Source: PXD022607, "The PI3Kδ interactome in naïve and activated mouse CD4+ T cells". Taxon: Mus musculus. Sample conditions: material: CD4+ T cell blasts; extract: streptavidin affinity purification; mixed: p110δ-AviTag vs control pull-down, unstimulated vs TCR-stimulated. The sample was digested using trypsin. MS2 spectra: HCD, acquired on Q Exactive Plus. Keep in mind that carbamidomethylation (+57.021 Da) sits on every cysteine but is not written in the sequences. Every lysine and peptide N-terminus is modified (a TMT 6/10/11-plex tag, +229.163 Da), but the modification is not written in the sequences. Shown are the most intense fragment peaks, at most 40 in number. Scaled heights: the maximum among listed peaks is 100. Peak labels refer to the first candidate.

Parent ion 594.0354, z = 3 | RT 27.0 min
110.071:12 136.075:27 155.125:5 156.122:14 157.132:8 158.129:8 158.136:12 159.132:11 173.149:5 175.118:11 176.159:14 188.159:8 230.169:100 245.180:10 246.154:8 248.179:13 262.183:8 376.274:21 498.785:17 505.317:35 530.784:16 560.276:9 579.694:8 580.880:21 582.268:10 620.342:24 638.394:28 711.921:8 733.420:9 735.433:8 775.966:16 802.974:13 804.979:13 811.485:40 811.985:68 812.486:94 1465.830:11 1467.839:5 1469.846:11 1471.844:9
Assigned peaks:
230.169: tag ion
376.274: y1
505.317: y2
580.880: b4(2+)
620.342: y3
638.394: b5(2+)
Rank 1: TKKDDEK
Reliability: 90%
Other candidates: none in contention
Elemental formula: C67[13C]16H142N14[15N]4O23 | Theoretical neutral mass: 1779.0913 Da | Precursor mass error: -3.9 ppm | Share of listed intensity explained: 30% | Bond coverage: 3 of 6 | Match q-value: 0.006 | Source protein: U4/U6 small nuclear ribonucleoprotein Prp4 (Prpf4, Q9DAW6) | Order taken from the database: T1-D4